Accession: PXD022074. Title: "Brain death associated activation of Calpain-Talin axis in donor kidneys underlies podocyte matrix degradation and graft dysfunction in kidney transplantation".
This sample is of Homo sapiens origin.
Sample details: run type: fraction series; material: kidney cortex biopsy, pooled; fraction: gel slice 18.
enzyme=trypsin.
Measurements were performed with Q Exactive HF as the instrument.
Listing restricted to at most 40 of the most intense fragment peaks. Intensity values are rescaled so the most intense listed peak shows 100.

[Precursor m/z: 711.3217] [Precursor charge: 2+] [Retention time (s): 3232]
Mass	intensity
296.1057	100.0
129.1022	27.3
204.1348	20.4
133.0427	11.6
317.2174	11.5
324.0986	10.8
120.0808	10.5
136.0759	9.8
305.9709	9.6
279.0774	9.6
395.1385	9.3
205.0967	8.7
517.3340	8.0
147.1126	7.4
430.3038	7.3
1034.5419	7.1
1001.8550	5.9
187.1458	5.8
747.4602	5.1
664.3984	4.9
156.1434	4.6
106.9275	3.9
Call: C[Carbamidomethyl]YADTM[Oxidation]FSLLGK - 0.90
PTMs: carbamidomethylation on C1 and oxidation on M6
Molecular formula: C62H96N14O20S2
Calculated mass: 1420.6367 Da
Mass error: -5.5 ppm
Intensity explained: 80%
Source protein: Thiopurine S-methyltransferase (TPMT, P51580)
Species: Homo sapiens
Neutral mass: 1420.629 Da
Order not shown by the fragments: C1-Y2, D4-M6
Labelled peaks: [(120.0808, "immonium F"), (129.1022, "y1-H2O"), (133.0427, "a1"), (136.0759, "immonium Y"), (147.1126, "y1"), (204.1348, "y2"), (296.1057, "a2"), (317.2174, "y3"), (324.0986, "b2"), (395.1385, "b3"), (430.3038, "y4"), (517.3340, "y5"), (664.3984, "y6")]